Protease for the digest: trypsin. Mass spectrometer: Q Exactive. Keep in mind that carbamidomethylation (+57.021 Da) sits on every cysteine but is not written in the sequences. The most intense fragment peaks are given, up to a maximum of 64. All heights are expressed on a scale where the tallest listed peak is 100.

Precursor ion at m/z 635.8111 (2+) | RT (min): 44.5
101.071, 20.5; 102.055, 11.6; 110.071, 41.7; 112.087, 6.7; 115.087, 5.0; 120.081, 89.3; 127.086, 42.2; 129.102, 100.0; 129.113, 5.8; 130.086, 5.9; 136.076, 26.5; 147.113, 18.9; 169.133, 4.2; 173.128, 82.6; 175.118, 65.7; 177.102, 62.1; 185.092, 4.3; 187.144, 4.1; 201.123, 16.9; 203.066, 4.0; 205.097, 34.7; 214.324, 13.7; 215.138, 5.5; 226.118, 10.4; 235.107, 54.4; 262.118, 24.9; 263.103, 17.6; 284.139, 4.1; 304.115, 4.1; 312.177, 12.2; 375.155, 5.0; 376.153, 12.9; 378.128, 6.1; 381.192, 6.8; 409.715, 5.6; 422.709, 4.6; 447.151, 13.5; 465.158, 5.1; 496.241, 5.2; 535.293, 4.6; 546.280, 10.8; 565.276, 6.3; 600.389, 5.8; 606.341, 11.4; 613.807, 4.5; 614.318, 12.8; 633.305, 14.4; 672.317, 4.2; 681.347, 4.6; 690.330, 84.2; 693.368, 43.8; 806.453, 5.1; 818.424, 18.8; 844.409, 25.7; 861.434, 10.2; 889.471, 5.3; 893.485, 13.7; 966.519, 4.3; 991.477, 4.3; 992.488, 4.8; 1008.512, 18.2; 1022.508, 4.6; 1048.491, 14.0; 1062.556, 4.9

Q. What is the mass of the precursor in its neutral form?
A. Evaluating 2 × (m/z − 1.00728) gives 1269.608 Da.

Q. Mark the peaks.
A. immonium R-NH3 = 112.087, immonium F = 120.081, y1-H2O = 129.102, immonium R = 129.113, y1-NH3 = 130.086, y1 = 147.113, a2 = 235.107, b2 = 263.103, b3 = 378.128, b4-H2O = 447.151, b4 = 465.158, y9-NH3++ = 496.241, y4 = 535.293, y5 = 606.341, y6 = 693.368, y7 = 806.453, y8 = 893.485, y9-NH3 = 991.477, y9-NH3 iso1 = 992.488, y9 = 1008.512

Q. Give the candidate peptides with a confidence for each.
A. DFDSISATMRK
Conf.: 99%

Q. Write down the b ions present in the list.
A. b2, b3 and b4.